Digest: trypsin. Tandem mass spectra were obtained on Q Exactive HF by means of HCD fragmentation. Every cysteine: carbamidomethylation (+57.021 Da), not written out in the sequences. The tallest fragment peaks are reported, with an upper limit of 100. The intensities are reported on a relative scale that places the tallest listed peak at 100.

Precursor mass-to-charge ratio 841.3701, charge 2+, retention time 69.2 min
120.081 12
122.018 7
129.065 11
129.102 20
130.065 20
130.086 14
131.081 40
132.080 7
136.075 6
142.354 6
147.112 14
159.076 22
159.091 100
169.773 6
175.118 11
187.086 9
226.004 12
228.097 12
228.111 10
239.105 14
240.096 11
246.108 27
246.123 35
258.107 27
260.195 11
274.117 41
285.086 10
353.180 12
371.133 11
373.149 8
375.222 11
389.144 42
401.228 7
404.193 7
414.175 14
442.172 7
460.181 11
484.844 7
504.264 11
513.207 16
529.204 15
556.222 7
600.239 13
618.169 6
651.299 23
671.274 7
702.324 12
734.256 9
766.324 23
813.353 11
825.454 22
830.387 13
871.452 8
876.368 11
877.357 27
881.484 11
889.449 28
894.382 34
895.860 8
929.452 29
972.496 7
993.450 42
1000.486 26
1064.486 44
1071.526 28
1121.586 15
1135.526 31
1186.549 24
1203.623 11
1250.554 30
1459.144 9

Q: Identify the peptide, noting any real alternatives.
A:
#1 SASWDAAVQDM[Oxidation]EDLK: secure

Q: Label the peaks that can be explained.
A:
147.112	y_1
260.195	y_2
375.222	y_3
504.264	y_4
651.299	y_5
766.324	y_6
894.382	y_7
993.450	y_8
1064.486	y_9
1135.526	y_10
1250.554	y_11
159.076	b_2
246.108	b_3
129.102	y_1-H2O
130.086	y_1-NH3
702.324	y_6-CH4SO
830.387	y_7-CH4SO
876.368	y_7-H2O
877.357	y_7-NH3
929.452	y_8-CH4SO
1000.486	y_9-CH4SO
1071.526	y_10-CH4SO
1186.549	y_11-CH4SO
228.097	b_3-H2O
414.175	b_4-H2O
529.204	b_5-H2O
600.239	b_6-H2O
671.274	b_7-H2O
131.081	a_2
246.123	internal SW-CO
258.107	internal DAA
274.117	internal SW
371.133	internal SWD-H2O
373.149	internal WDA
389.144	internal SWD
460.181	internal ASWD
159.091	immonium W

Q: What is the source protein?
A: Organellar oligopeptidase A, chloroplastic/mitochondrial (OOP, Q94AM1, Arabidopsis thaliana), residues 398 to 412 (shared; other genes: 3).

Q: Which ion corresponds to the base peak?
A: m/z 159.091 corresponds to immonium W, i.e. the immonium ion of tryptophan.